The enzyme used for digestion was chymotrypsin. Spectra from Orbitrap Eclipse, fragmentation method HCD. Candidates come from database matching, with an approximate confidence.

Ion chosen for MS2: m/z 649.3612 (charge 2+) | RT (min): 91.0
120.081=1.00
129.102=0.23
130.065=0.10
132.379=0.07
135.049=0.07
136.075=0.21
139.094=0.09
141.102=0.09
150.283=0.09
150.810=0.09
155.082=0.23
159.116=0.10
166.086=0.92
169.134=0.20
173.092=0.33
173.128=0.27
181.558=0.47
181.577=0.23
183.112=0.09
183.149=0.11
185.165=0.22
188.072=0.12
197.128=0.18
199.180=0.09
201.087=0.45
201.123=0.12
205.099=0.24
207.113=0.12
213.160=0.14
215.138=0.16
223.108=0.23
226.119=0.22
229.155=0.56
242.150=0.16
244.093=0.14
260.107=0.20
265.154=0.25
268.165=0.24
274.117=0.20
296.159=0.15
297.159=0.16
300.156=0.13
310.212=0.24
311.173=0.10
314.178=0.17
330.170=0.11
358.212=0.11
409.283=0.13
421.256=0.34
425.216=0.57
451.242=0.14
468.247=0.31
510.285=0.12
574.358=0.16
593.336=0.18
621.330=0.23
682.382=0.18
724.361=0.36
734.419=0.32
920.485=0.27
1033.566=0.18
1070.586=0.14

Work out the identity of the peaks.
120.081 imm F, 166.086 y1, 425.216 PQAQ internal, 201.087 b2, 724.361 b7, 173.092 a2, 920.485 b9, 265.154 y2, 310.212 PVL internal, 621.330 PQAQPV internal, 1033.566 b10, 574.358 y5, 409.283 PVLV internal, 300.156 b3

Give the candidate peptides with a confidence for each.
- AEVPQAQPVLVF: 99%

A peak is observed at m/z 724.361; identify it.
m/z 724.361 is identified as b7, representing the first 7 residues (AEVPQAQ), charge 1+.

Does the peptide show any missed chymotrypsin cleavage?
1, C-terminal to L10.

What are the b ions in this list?
b2, b3, b7, b9 and b10.